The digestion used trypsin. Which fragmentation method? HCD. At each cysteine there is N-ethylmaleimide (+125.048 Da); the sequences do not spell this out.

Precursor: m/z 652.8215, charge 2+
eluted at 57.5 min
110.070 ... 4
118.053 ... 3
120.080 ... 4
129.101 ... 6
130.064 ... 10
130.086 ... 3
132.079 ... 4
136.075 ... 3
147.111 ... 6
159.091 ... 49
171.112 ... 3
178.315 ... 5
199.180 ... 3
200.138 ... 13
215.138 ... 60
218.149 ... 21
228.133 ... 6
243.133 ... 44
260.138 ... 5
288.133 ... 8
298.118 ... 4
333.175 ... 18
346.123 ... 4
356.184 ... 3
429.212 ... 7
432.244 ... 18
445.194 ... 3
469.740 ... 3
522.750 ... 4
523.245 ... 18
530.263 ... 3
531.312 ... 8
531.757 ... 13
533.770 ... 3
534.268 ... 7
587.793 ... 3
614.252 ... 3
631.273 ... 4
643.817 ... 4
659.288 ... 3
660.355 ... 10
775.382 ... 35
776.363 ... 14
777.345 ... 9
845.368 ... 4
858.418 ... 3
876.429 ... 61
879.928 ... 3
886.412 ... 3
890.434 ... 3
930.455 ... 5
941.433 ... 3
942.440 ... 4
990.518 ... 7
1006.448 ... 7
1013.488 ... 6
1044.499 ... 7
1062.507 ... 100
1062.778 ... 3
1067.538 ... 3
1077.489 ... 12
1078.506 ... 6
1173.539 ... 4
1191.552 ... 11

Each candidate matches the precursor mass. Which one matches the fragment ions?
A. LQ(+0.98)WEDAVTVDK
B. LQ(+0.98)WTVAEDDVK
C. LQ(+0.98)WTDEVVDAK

C
Matched fragment ions of the b and y series: 7 for A, 9 for B and 14 for C.

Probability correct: 99%
Peak annotations: y1-18 at 129.10 | y1-17 at 130.09 | y1 at 147.11 | W immonium at 159.09 | y2-18 at 200.14 | a2 at 215.14 | y2 at 218.15 | b2 at 243.13 | WT-28 internal at 260.14 | WT internal at 288.13 | y3 at 333.18 | TDE internal at 346.12 | b3 at 429.21 | y4 at 432.24 | TDEV internal at 445.19 | y9-18^2 at 522.75 | y9-17^2 at 523.25 | b4 at 530.26 | y5 at 531.31 | y9^2 at 531.76 | prec-18^2 at 643.82 | y6 at 660.36 | y7 at 775.38 | y8-18 at 858.42 | y8 at 876.43 | y9-18 at 1044.50 | y9 at 1062.51 | y10-18 at 1173.54 | y10 at 1191.55